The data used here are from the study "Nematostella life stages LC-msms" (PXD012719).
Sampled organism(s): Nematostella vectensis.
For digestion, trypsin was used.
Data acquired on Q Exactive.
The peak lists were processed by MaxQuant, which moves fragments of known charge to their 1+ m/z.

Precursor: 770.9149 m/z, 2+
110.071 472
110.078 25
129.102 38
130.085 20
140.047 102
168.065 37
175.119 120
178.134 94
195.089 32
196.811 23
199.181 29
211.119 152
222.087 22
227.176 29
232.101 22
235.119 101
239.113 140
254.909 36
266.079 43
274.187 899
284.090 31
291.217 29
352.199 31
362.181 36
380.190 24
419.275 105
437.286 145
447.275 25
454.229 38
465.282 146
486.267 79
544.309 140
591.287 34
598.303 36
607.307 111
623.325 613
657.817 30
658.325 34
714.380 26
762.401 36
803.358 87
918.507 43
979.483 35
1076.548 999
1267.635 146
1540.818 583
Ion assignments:
Imm-H 110.071
y1 175.119
a2 199.181
int(TH-CO) 211.119
b2 227.176
int(HP) 235.119
int(TH) 239.113
y2 274.187
int(LTH) 352.199
a4 437.286
b4-H2O 447.275
int(PGALD) 454.229
b4 465.282
y4 486.267
int(PGALDH) 591.287
y11-H2O²⁺ 598.303
y11²⁺ 607.307
y5 623.325
y13²⁺ 714.380
prec-NH3²⁺ 762.401
b9 918.507
y10 1076.548
b12 1267.635
prec 1540.818
Top hit: ILTHPGALDHPDVR (secure, 99%)
Cleavages seen: 8 of 13 | Protein's organism: Nematostella vectensis | Precursor neutral mass: 1539.815 Da | Order not shown by the fragments: P5-D9, P11-D12